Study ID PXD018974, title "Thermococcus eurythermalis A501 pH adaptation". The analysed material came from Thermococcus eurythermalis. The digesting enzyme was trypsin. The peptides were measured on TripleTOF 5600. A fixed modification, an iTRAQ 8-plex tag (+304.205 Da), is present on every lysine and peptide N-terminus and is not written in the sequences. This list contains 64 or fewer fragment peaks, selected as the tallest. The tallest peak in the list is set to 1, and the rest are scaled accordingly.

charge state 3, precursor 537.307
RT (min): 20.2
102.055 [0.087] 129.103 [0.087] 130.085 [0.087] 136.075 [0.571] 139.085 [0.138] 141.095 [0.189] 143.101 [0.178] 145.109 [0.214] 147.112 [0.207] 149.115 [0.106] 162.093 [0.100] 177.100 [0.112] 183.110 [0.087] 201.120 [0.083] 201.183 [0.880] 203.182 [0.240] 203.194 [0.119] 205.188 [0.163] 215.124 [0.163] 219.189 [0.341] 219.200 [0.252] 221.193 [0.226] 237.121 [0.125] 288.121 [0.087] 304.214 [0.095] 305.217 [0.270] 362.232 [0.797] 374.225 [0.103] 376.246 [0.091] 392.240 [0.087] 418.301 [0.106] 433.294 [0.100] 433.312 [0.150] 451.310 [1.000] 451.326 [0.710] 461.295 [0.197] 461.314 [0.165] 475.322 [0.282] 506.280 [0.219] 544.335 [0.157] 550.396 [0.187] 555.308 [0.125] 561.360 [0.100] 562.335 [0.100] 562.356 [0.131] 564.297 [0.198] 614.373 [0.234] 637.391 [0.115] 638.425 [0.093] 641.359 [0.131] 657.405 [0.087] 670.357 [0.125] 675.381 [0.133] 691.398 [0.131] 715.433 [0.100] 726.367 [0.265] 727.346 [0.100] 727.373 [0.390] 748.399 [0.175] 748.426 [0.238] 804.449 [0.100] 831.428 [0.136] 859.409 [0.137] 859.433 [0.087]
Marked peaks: 362.232 b1, 451.326 y1, 136.075 immonium Y, 305.217 cleaved tag, 748.426 b5, 614.373 y2, 461.295 b2, 544.335 b3-H2O, 433.312 a2, 562.356 b3, 691.398 b4, 715.433 y3, 102.055 immonium E, 288.121 int. TEG
Ranked matches:
#1 GVTEGFTYK [99%]
Explained intensity: 30%
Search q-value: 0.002
Protein match: Large ribosomal subunit protein uL6 (rpl6, A0A097QTF7)
Species: Thermococcus eurythermalis
Measured neutral mass: 1608.899 Da
Residues the ladder does not order: none